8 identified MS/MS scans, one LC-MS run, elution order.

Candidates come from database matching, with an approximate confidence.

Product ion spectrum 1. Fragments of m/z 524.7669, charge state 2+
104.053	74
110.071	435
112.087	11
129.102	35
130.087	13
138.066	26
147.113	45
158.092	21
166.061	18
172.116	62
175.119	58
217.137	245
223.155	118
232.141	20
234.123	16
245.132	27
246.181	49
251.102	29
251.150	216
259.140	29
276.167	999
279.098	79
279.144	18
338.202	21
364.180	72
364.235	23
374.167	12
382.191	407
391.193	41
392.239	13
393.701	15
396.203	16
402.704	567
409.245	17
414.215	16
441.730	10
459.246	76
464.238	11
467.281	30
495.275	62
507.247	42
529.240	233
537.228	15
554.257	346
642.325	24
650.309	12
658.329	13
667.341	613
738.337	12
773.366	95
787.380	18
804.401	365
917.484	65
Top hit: MLHLYDTR, probability 99%
Explained intensity: 92%; Protein's organism: Akkermansia muciniphila; Residues the ladder does not order: none
What each peak is: [(104.053, "imm(M)"), (110.071, "imm(H)"), (112.087, "imm(R-NH3)"), (158.092, "y(1)-NH3"), (175.119, "y(1)"), (217.137, "a(2)"), (223.155, "int LH-CO"), (245.132, "b(2)"), (251.102, "int YD-CO"), (251.150, "int LH"), (259.140, "y(2)-NH3"), (276.167, "y(2)"), (279.098, "int YD"), (364.180, "b(3)-H2O"), (364.235, "int LHL"), (374.167, "y(3)-NH3"), (382.191, "b(3)"), (391.193, "y(3)"), (393.701, "y(6)-H2O²⁺"), (402.704, "y(6)²⁺"), (414.215, "int HLY"), (459.246, "y(7)²⁺"), (467.281, "a(4)"), (495.275, "b(4)"), (529.240, "int HLYD"), (537.228, "y(4)-NH3"), (554.257, "y(4)"), (650.309, "y(5)-NH3"), (667.341, "y(5)"), (773.366, "b(6)"), (787.380, "y(6)-NH3"), (804.401, "y(6)"), (917.484, "y(7)")]

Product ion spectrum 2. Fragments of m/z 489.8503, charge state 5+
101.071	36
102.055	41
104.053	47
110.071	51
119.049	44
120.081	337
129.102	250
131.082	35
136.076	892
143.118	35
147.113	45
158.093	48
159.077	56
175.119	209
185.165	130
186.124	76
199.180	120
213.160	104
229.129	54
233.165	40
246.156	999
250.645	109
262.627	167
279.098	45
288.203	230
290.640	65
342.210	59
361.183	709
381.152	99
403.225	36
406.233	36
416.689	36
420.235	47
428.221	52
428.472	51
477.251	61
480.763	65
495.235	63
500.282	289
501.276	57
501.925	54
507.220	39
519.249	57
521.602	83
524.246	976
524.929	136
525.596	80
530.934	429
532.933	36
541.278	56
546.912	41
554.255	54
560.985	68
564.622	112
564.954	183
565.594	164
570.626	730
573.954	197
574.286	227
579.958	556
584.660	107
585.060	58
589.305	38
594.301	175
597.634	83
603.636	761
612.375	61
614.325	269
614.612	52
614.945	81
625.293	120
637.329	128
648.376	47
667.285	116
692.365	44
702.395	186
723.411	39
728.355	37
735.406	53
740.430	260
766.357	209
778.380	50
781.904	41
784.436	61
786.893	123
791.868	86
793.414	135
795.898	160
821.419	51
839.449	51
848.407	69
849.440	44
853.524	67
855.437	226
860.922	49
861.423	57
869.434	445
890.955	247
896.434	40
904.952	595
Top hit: LIFRGDHNQHRESFAIYDAR, probability 99%
Explained intensity: 56%; Protein's organism: Akkermansia muciniphila; Residues the ladder does not order: L1-D6, H10-E12
What each peak is: [(101.071, "imm(Q)"), (102.055, "imm(E)"), (110.071, "imm(H)"), (120.081, "imm(F)"), (136.076, "imm(Y)"), (158.093, "y(1)-NH3"), (175.119, "y(1)"), (199.180, "a(2)"), (229.129, "y(2)-NH3"), (246.156, "y(2)"), (262.627, "y(4)²⁺"), (279.098, "int YD"), (361.183, "y(3)"), (420.235, "b(7)²⁺"), (428.221, "y(7)²⁺"), (477.251, "b(8)²⁺"), (501.925, "b(12)³⁺"), (507.220, "y(4)-NH3"), (524.246, "y(4)"), (530.934, "b(13)³⁺"), (541.278, "b(9)²⁺"), (579.958, "b(14)³⁺"), (603.636, "b(15)³⁺"), (637.329, "y(5)"), (702.395, "b(6)"), (786.893, "b(13)-H2O²⁺"), (795.898, "b(13)²⁺"), (839.449, "b(7)"), (855.437, "y(7)"), (860.922, "b(14)-NH3²⁺"), (861.423, "b(14)-NH3²⁺ 13C"), (869.434, "b(14)²⁺"), (896.434, "b(15)-NH3²⁺"), (904.952, "b(15)²⁺")]

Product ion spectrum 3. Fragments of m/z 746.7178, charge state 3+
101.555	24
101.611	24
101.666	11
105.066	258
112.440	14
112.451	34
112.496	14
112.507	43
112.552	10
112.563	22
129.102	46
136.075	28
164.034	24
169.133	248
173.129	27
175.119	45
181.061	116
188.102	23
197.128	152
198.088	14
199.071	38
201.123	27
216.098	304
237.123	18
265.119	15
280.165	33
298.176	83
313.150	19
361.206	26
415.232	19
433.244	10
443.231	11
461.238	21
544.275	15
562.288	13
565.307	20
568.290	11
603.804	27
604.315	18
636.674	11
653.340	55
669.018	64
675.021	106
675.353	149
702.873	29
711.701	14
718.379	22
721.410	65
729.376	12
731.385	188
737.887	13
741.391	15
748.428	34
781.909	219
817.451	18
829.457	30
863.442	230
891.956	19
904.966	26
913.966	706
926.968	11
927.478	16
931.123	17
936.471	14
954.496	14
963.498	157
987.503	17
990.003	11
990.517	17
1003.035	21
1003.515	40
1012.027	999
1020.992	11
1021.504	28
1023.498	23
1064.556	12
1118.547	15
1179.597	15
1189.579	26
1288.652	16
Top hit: SQPVTYTGVVAMAPDRGIGYR, probability 99%
Explained intensity: 79%; Protein's organism: Akkermansia muciniphila; Residues the ladder does not order: S1-Q2, M12-D15, G17-Y20
What each peak is: [(136.075, "imm(Y)"), (169.133, "int PV-CO"), (173.129, "int VT-CO"), (175.119, "y(1)"), (188.102, "a(2)"), (197.128, "int PV"), (198.088, "b(2)-H2O"), (199.071, "b(2)-NH3"), (201.123, "int VT"), (216.098, "b(2)"), (237.123, "int TY-CO"), (265.119, "int TY"), (280.165, "int PVT-H2O"), (298.176, "int PVT"), (313.150, "b(3)"), (361.206, "y(6)²⁺"), (461.238, "int PVTY"), (562.288, "int PVTYT"), (565.307, "y(5)"), (568.290, "y(10)²⁺"), (603.804, "y(11)²⁺"), (653.340, "y(12)²⁺"), (675.021, "y(19)³⁺"), (675.353, "y(19)³⁺ 13C"), (702.873, "y(13)²⁺"), (721.410, "y(6)"), (731.385, "y(14)²⁺"), (781.909, "y(15)²⁺"), (863.442, "y(16)²⁺"), (904.966, "y(17)-H2O²⁺"), (913.966, "y(17)²⁺"), (954.496, "y(18)-H2O²⁺"), (963.498, "y(18)²⁺"), (987.503, "y(9)-NH3"), (1003.515, "y(19)-NH3²⁺"), (1012.027, "y(19)²⁺"), (1023.498, "b(20)-H2O²⁺"), (1118.547, "y(10)-NH3"), (1189.579, "y(11)-NH3"), (1288.652, "y(12)-NH3")]

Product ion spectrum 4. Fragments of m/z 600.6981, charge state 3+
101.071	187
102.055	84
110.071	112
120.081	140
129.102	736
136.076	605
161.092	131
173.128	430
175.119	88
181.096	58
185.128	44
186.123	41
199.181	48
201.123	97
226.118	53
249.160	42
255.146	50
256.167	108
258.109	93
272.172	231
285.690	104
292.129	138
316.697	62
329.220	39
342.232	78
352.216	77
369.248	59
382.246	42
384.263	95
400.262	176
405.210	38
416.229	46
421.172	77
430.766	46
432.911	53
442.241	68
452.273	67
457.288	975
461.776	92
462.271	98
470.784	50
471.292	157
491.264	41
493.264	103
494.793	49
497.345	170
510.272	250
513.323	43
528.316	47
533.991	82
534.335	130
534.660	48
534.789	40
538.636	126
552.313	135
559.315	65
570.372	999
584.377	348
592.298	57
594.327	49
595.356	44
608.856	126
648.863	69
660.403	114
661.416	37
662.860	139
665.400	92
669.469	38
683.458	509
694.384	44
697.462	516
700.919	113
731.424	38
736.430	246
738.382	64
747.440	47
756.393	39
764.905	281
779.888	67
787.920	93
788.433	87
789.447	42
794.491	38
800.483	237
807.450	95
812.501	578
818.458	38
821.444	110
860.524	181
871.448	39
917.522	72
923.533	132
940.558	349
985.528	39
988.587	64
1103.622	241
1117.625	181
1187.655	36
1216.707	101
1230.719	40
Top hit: SLKAAILYQEILGKPR, probability 99%
Explained intensity: 67%; Protein's organism: Akkermansia muciniphila; Residues the ladder does not order: S1-L2, G13-K14
What each peak is: [(101.071, "imm(Q)"), (102.055, "imm(E)"), (136.076, "imm(Y)"), (173.128, "a(2)"), (175.119, "y(1)"), (185.128, "int AI"), (186.123, "int GK"), (201.123, "b(2)"), (255.146, "y(2)-NH3"), (256.167, "int AAI"), (258.109, "int QE"), (272.172, "y(2)"), (285.690, "y(5)²⁺"), (292.129, "int YQ"), (329.220, "b(3)"), (342.232, "y(6)²⁺"), (369.248, "int AAIL"), (382.246, "b(4)-H2O"), (384.263, "int LKAA"), (421.172, "int YQE"), (430.766, "b(8)²⁺"), (457.288, "y(4)"), (461.776, "y(8)-H2O²⁺"), (462.271, "y(8)-NH3²⁺"), (470.784, "y(8)²⁺"), (471.292, "b(5)"), (494.793, "b(9)²⁺"), (533.991, "y(14)³⁺"), (552.313, "y(9)²⁺"), (559.315, "b(10)²⁺"), (570.372, "y(5)"), (584.377, "b(6)"), (608.856, "y(10)²⁺"), (665.400, "y(11)²⁺"), (669.469, "a(7)"), (683.458, "y(6)"), (697.462, "b(7)"), (736.430, "y(13)²⁺"), (794.491, "y(7)-H2O"), (800.483, "y(14)²⁺"), (812.501, "y(7)"), (860.524, "b(8)"), (923.533, "y(8)-NH3"), (940.558, "y(8)"), (988.587, "b(9)"), (1103.622, "y(9)"), (1117.625, "b(10)"), (1216.707, "y(10)"), (1230.719, "b(11)")]

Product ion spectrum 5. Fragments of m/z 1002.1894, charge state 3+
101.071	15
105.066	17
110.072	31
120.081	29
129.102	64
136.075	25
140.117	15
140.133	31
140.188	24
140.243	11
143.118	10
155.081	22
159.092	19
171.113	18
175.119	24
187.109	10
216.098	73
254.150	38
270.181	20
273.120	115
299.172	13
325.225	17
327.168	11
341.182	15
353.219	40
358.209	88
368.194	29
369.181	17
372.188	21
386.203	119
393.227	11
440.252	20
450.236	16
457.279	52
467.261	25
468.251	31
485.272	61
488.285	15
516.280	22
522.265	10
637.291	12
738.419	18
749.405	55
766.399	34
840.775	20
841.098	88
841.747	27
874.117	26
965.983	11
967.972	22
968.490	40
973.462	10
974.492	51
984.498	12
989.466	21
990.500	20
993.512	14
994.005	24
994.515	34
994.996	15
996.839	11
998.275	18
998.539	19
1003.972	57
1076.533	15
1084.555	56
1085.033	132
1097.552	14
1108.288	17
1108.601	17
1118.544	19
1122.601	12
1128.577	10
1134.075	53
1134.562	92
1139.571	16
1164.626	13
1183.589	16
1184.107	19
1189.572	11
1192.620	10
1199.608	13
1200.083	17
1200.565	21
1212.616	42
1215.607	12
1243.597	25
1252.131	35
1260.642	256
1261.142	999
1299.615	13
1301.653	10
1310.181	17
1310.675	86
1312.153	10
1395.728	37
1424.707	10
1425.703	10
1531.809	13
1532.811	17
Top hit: SQGLVPGVVYGPGFDNVNIQVDAREFAR, probability 90%
Explained intensity: 37%; Protein's organism: Akkermansia muciniphila; Residues the ladder does not order: S1-Q2, P6-G7, V9-G11, P12-D15, N16-D22, A23-R24, F26-A27
What each peak is: [(101.071, "imm(Q)"), (120.081, "imm(F)"), (136.075, "imm(Y)"), (175.119, "y(1)"), (216.098, "b(2)"), (254.150, "int VPG"), (270.181, "int GLV"), (273.120, "b(3)"), (299.172, "int QGL"), (353.219, "int VPGV"), (358.209, "a(4)"), (368.194, "b(4)-H2O"), (369.181, "b(4)-NH3"), (386.203, "b(4)"), (393.227, "y(3)"), (457.279, "a(5)"), (467.261, "b(5)-H2O"), (468.251, "b(5)-NH3"), (485.272, "b(5)"), (516.280, "int PGVVY"), (522.265, "y(4)"), (738.419, "b(8)"), (749.405, "y(6)"), (766.399, "y(13)²⁺"), (965.983, "y(17)-NH3²⁺"), (974.492, "y(17)²⁺"), (994.005, "y(18)-H2O²⁺"), (994.515, "y(18)-H2O²⁺ 13C"), (1134.075, "y(20)²⁺"), (1183.589, "y(21)²⁺"), (1252.131, "y(23)-NH3²⁺"), (1260.642, "y(23)²⁺"), (1301.653, "y(11)-NH3"), (1310.181, "y(24)²⁺"), (1531.809, "y(13)"), (1532.811, "y(13) 13C")]

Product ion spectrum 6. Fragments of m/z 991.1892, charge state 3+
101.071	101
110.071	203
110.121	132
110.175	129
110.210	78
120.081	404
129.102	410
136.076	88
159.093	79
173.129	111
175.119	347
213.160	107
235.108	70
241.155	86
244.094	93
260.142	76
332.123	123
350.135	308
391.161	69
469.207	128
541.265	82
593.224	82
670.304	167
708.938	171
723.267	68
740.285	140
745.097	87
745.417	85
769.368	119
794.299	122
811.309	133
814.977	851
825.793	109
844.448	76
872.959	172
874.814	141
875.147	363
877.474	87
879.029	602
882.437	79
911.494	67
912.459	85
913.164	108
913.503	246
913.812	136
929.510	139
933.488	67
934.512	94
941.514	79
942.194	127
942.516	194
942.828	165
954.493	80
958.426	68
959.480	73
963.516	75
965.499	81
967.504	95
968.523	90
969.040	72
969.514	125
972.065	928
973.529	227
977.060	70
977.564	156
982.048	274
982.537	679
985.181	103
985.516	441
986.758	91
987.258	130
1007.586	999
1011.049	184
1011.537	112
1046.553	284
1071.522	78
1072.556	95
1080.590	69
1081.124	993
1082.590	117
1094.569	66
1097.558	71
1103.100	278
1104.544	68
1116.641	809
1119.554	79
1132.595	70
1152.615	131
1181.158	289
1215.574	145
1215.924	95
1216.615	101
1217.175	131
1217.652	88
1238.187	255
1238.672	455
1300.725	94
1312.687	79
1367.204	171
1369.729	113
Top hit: FSDFNEAFAWKPDVIYLLRVQKER, probability 99%
Explained intensity: 48%; Protein's organism: Akkermansia muciniphila; Residues the ladder does not order: F1-S2, P12-D13, V14-E23
What each peak is: [(101.071, "imm(Q)"), (120.081, "imm(F)"), (136.076, "imm(Y)"), (159.093, "imm(W)"), (175.119, "y(1)"), (213.160, "int VI"), (235.108, "b(2)"), (244.094, "int NE"), (332.123, "b(3)-H2O"), (350.135, "b(3)"), (391.161, "int FNE"), (708.938, "y(11)²⁺"), (723.267, "b(6)-NH3"), (740.285, "b(6)"), (794.299, "b(7)-NH3"), (814.977, "y(13)²⁺"), (874.814, "y(21)³⁺"), (875.147, "y(21)³⁺ 13C"), (879.029, "y(14)²⁺"), (972.065, "y(15)²⁺"), (985.181, "precursor-H2O³⁺"), (985.516, "precursor-NH3³⁺"), (1007.586, "y(16)²⁺"), (1081.124, "y(17)²⁺"), (1116.641, "y(18)²⁺"), (1181.158, "y(19)²⁺"), (1238.187, "y(20)²⁺")]

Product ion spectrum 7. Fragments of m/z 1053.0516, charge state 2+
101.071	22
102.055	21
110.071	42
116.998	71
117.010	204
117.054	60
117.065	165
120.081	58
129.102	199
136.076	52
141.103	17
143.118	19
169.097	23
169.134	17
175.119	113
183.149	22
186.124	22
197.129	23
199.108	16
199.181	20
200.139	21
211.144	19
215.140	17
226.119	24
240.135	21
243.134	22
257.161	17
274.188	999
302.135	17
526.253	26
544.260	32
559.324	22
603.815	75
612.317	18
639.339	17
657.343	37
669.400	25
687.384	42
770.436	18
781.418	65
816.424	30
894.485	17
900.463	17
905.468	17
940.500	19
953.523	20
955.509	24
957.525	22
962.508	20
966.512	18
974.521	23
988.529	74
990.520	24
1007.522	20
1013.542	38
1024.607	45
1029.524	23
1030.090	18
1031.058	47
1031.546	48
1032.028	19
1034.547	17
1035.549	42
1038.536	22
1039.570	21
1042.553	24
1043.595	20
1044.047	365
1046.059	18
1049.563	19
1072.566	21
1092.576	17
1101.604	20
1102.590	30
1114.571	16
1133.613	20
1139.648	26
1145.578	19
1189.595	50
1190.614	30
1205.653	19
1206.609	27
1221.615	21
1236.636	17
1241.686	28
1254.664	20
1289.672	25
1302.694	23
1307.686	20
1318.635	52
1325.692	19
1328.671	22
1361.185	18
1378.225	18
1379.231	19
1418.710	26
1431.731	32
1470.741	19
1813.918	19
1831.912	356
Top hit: EATLELLESFREQLGDVR, probability 99%
Explained intensity: 56%; Protein's organism: Akkermansia muciniphila; Residues the ladder does not order: A2-T3, L4-E5, S9-R11, L14-D16
What each peak is: [(101.071, "imm(Q)"), (102.055, "a(1)"), (120.081, "imm(F)"), (175.119, "y(1)"), (197.129, "int TL-H2O"), (215.140, "int TL"), (243.134, "int LE"), (257.161, "y(2)-NH3"), (274.188, "y(2)"), (302.135, "b(3)"), (526.253, "b(5)-H2O"), (544.260, "b(5)"), (559.324, "y(5)"), (603.815, "y(10)²⁺"), (639.339, "b(6)-H2O"), (657.343, "b(6)"), (687.384, "y(6)"), (770.436, "b(7)"), (781.418, "y(13)²⁺"), (816.424, "y(7)"), (955.509, "y(8)-NH3"), (988.529, "y(17)²⁺"), (1044.047, "precursor-H2O²⁺"), (1189.595, "y(10)-NH3"), (1206.609, "y(10)"), (1289.672, "b(11)"), (1318.635, "y(11)-NH3"), (1418.710, "b(12)"), (1431.731, "y(12)-NH3"), (1813.918, "b(16)-H2O"), (1831.912, "b(16)")]

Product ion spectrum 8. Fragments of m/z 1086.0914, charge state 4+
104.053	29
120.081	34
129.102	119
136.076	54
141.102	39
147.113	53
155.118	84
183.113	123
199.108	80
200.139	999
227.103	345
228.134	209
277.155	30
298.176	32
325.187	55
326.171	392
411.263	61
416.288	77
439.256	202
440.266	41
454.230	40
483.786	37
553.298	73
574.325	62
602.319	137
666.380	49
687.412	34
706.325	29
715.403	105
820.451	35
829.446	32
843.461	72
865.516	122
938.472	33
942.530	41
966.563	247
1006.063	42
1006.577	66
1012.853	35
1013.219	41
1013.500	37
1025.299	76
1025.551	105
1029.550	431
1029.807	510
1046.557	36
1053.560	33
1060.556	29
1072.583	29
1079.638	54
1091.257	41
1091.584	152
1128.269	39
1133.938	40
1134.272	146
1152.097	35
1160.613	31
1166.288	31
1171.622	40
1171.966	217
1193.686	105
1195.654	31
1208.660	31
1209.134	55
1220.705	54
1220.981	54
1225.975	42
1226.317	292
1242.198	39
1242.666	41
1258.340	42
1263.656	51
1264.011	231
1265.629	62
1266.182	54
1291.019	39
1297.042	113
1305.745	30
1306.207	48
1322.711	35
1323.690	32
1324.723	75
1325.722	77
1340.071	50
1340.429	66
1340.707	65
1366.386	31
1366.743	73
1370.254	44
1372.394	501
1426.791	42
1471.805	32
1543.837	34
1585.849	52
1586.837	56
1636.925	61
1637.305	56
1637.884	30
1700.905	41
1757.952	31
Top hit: NLPEVLYLQGEAYLKQNELDKALINFMNITGTYKGLVK, probability 90%
Explained intensity: 45%; Protein's organism: Akkermansia muciniphila; Residues the ladder does not order: N1-L2, G10-D20, K21-I24, G31-K34, G35-V37
What each peak is: [(104.053, "imm(M)"), (120.081, "imm(F)"), (129.102, "y(1)-H2O"), (136.076, "imm(Y)"), (147.113, "y(1)"), (200.139, "a(2)"), (228.134, "b(2)"), (325.187, "b(3)"), (326.171, "int PEV"), (416.288, "y(4)"), (439.256, "int LPEV"), (454.230, "b(4)"), (483.786, "y(9)²⁺"), (553.298, "b(5)"), (602.319, "int PEVLY"), (666.380, "b(6)"), (715.403, "int PEVLYL"), (829.446, "b(7)"), (865.516, "y(8)"), (942.530, "b(8)"), (966.563, "y(9)"), (1006.063, "y(18)²⁺"), (1053.560, "b(9)-NH3"), (1079.638, "y(10)"), (1091.257, "y(29)³⁺"), (1091.584, "y(29)³⁺ 13C"), (1133.938, "y(30)³⁺"), (1134.272, "y(30)³⁺ 13C"), (1171.622, "y(31)³⁺"), (1193.686, "y(11)"), (1225.975, "y(32)³⁺"), (1263.656, "y(33)³⁺"), (1324.723, "y(12)"), (1325.722, "y(12) 13C"), (1370.254, "b(24)-NH3²⁺"), (1426.791, "b(25)-H2O²⁺"), (1471.805, "y(13)"), (1585.849, "y(14)"), (1586.837, "b(14)-NH3")]

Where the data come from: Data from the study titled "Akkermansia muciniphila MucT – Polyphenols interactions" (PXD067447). Species sampled: Akkermansia muciniphila ATCC BAA-835. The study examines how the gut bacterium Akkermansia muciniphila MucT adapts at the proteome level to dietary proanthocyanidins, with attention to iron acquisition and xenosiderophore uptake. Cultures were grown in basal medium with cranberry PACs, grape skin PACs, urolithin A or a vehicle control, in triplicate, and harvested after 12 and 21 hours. Sample details: strain: MucT (ATCC BAA-835); material: cells; medium: basal medium; treatment: vehicle control; time: 21 h. Digestion protease: trypsin. Acquisition: HCD on Orbitrap Exploris 480.